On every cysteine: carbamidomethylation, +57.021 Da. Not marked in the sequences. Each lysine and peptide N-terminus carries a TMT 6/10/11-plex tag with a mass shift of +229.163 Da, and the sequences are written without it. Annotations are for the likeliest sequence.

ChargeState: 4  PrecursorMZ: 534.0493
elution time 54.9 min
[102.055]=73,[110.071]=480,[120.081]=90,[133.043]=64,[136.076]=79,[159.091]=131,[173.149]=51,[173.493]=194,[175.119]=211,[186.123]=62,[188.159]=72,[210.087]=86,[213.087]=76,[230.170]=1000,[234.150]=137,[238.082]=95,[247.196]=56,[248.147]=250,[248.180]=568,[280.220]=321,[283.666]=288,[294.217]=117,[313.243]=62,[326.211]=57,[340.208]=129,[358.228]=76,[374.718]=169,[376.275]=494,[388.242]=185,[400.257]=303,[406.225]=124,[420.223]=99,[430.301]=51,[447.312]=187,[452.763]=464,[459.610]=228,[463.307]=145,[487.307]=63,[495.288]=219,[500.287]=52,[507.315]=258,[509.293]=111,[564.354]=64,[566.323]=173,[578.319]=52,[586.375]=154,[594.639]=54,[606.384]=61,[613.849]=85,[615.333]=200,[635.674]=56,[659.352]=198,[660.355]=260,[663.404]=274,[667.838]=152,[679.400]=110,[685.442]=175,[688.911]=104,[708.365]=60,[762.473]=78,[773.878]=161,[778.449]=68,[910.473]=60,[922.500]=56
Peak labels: y1 +R (175.12), y4(2+) +GWK (388.24), y5(2+) +E (452.76), y9(2+) (667.84), y11(2+) +PD (773.88), b1(2+) +K (294.22), b3(2+) +PD (400.26), b5(2+) +MS (509.29), b7(2+) +PD (615.33), b9(2+) +EG (708.37), b5-H2O(2+) (500.29), Imm-E (102.06), Imm-W (159.09), tag ion (230.17)
Rank 1: KPDMSPDEGWKR [99%]
Molecular formula: C86[13C]12H156N21[15N]3O26S
Calculated monoisotopic mass: 2132.1657 Da

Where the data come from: This sample is of Sus scrofa domesticus origin. Proteins were proteolysed with trypsin. The mass spectrometer used was Orbitrap Fusion, with HCD as the fragmentation method.